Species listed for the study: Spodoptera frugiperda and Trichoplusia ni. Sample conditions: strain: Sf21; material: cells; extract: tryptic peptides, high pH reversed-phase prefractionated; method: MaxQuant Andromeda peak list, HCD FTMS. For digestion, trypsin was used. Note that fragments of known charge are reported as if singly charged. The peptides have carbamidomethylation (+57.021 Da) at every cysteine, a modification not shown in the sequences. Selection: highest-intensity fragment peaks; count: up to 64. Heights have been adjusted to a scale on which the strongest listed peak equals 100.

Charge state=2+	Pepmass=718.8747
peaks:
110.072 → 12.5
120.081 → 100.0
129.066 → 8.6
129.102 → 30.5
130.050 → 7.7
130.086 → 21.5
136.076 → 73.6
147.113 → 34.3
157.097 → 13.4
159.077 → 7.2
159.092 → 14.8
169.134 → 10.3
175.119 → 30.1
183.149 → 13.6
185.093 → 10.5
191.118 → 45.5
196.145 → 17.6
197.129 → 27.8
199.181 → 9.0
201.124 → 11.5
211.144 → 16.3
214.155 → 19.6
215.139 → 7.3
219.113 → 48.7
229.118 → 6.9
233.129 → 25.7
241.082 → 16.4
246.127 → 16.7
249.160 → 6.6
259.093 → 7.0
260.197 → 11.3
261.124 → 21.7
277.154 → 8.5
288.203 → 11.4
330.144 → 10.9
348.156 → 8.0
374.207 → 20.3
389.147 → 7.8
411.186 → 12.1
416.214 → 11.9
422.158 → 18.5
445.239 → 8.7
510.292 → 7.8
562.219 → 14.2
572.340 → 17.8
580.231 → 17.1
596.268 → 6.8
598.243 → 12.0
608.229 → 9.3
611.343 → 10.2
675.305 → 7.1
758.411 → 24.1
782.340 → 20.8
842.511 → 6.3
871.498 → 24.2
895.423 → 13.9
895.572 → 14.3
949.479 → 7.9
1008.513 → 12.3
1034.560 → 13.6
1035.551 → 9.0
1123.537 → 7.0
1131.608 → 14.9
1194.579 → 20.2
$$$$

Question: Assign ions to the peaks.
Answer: 147.113 is y1, 260.197 is y2, 510.292 is y4, 611.343 is y5, 758.411 is y6, 871.498 is y7, 1034.560 is y8, 1131.608 is y9, 219.113 is b2, 129.102 is y1-H2O, 130.086 is y1-NH3, 191.118 is a2, 330.144 is SPY-H2O internal, 348.156 is SPY internal, 374.207 is PYL internal, 120.081 is F immonium, 136.076 is Y immonium

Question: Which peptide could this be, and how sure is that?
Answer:
1. FASPYLFTSYIK 99%

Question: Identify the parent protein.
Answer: SFRICE_014577 (SFRICE_014577, A0A2H1W8B9, Spodoptera frugiperda), residues 884 to 895; the same sequence is also encoded elsewhere (other genes: 1).

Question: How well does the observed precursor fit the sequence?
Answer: The expected m/z is 718.8767, making the error -2.7 ppm.

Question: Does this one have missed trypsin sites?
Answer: Missed cleavages: none.